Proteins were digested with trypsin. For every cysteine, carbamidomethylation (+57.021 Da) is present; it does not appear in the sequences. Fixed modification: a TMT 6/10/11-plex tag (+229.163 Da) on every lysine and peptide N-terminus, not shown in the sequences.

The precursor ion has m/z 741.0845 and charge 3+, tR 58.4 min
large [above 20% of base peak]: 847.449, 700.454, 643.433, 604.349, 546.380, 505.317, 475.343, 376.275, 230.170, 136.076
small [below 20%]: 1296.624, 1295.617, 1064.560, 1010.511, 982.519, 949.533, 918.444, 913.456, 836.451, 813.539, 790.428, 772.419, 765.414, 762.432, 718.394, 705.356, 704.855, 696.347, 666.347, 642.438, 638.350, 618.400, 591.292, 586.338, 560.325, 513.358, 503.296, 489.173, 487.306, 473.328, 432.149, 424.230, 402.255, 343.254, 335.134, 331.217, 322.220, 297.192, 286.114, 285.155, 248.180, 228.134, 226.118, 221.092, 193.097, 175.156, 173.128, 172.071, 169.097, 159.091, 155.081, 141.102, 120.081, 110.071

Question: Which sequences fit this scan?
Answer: TATTWGYNGNLLGPAVK 0.99

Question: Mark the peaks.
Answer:
ion	m/z
y1	376.275
y2	475.343
y3	546.380
y4	643.433
y4++	322.220
y5	700.454
y6	813.539
b1	331.217
b2	402.255
b3	503.296
b4	604.349
b5	790.428
b6	847.449
b7	1010.511
b10	1295.617
b4-H2O	586.338
b5-H2O	772.419
a5	762.432
a7	982.519
internal PA-CO	141.102
internal GP	155.081
internal PA	169.097
internal NG	172.071
internal GY-CO	193.097
internal GY	221.092
internal GPA	226.118
internal NL	228.134
internal GNL	285.155
internal NGN	286.114
internal GYN	335.134
immonium Y	136.076
immonium W	159.091
intact tag	230.170
b10 isotope	1296.624

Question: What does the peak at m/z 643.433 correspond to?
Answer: At m/z 643.433: y4, corresponding to the last 4 residues (PAVK), charge 1+.

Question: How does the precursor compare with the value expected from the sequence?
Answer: With a calculated m/z of 741.0842, the error comes to +0.4 ppm.

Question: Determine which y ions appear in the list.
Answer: y1, y2, y3, y4, y5 and y6.

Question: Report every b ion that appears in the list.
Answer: b1, b2, b3, b4, b5, b6, b7 and b10.